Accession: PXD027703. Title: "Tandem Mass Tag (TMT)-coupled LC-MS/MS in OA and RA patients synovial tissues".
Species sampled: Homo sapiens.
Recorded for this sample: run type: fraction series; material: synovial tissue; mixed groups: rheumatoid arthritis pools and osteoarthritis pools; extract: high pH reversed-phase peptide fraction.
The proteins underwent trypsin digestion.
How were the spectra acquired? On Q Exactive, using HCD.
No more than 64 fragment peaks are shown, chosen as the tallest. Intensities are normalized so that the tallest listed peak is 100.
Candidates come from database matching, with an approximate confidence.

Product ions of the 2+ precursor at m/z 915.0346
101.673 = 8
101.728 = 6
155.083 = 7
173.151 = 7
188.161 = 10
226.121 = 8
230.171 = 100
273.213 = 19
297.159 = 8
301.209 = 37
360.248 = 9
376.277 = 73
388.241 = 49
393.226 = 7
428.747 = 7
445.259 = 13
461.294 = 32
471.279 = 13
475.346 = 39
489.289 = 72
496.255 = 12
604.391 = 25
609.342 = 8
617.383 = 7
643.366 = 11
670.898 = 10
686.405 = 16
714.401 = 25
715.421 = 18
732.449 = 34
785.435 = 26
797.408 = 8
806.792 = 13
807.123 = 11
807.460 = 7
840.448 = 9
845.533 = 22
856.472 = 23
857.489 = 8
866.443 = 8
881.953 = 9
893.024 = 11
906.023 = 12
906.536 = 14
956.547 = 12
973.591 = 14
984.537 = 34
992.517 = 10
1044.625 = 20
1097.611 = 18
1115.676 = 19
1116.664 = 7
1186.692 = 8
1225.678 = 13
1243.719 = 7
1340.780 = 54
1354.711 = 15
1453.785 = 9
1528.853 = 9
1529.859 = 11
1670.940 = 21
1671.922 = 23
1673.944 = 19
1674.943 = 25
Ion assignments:
155.083 → int(PG)
226.121 → int(PGA)
230.171 → cleaved tag
273.213 → a1
297.159 → int(PGAA)
301.209 → b1
360.248 → a2
376.277 → y1
388.241 → b2
461.294 → a3
471.279 → b3-H2O
475.346 → y2
489.289 → b3
496.255 → int(PGAAAQ)
604.391 → y3
643.366 → b5
670.898 → y11(2+)
686.405 → a6
714.401 → b6
715.421 → y4-NH3
732.449 → y4
785.435 → b7
845.533 → y5
856.472 → b8
906.023 → parent-H2O(2+)
973.591 → y6
984.537 → b9
1044.625 → y7
1097.611 → b10
1115.676 → y8
1186.692 → y9
1225.678 → b11
1243.719 → y10
1340.780 → y11
1354.711 → b12
1453.785 → b13
1528.853 → y13
1529.859 → y13 M+1
Sequence: [+229.1629]-ASTPGAAAQIQEVK[+229.1629] (confident)
Modified residues: a TMT 6/10/11-plex tag on the N-terminus and a TMT 6/10/11-plex tag on K14; Elemental formula: C74[13C]8H139N19[15N]2O25; Calculated mass: 1828.0460 Da; Mass error: +4.7 ppm; Share of listed intensity explained: 76%; Organism: Homo sapiens; Observed mass: 1828.055 Da